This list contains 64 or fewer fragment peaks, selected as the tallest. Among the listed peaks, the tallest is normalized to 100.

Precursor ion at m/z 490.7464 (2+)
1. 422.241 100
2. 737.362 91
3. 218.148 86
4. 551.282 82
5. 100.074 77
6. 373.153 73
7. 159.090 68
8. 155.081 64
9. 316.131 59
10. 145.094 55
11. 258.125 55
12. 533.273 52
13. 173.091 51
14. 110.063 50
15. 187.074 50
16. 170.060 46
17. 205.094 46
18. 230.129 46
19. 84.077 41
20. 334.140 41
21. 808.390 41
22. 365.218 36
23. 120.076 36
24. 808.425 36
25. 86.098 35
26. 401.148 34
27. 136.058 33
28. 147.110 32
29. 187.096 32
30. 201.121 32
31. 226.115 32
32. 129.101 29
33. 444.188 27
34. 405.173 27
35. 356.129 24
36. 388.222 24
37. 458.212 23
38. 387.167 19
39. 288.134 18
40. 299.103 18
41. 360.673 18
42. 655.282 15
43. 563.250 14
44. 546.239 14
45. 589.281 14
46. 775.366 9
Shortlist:
1. ATAWEGFAK [confident, 99%]
Modified residues: none
Calculated monoisotopic mass: 979.4763 Da
Intensity explained: 52%
Bonds covered: 7 of 8
Precursor neutral mass: 979.478 Da
Order taken from the database: A1-T2
Assignments:
1. 422.241 100 y4
2. 737.362 91 y6
3. 218.148 86 y2
4. 551.282 82 y5
5. 100.074 77 none
6. 373.153 73 none
7. 159.090 68 immonium W
8. 155.081 64 b2-H2O
9. 316.131 59 none
10. 145.094 55 a2
11. 258.125 55 none
12. 533.273 52 y5-H2O
13. 173.091 51 b2
14. 110.063 50 none
15. 187.074 50 none
16. 170.060 46 none
17. 205.094 46 none
18. 230.129 46 none
19. 84.077 41 none
20. 334.140 41 internal-EGF
21. 808.390 41 y7
22. 365.218 36 y3
23. 120.076 36 none
24. 808.425 36 none
25. 86.098 35 none
26. 401.148 34 none
27. 136.058 33 none
28. 147.110 32 y1
29. 187.096 32 none
30. 201.121 32 y2-NH3
31. 226.115 32 b3-H2O
32. 129.101 29 y1-H2O
33. 444.188 27 internal-AWEG
34. 405.173 27 internal-EGFA
35. 356.129 24 none
36. 388.222 24 none
37. 458.212 23 none
38. 387.167 19 internal-AWE
39. 288.134 18 none
40. 299.103 18 none
41. 360.673 18 y6-NH3^2
42. 655.282 15 none
43. 563.250 14 none
44. 546.239 14 none
45. 589.281 14 none
46. 775.366 9 none

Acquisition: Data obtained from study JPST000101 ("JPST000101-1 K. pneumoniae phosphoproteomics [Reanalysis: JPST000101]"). Sample: Klebsiella pneumoniae. Sample details: extract: phosphopeptide enrichment. Protease: trypsin. Data acquired on TripleTOF 5600.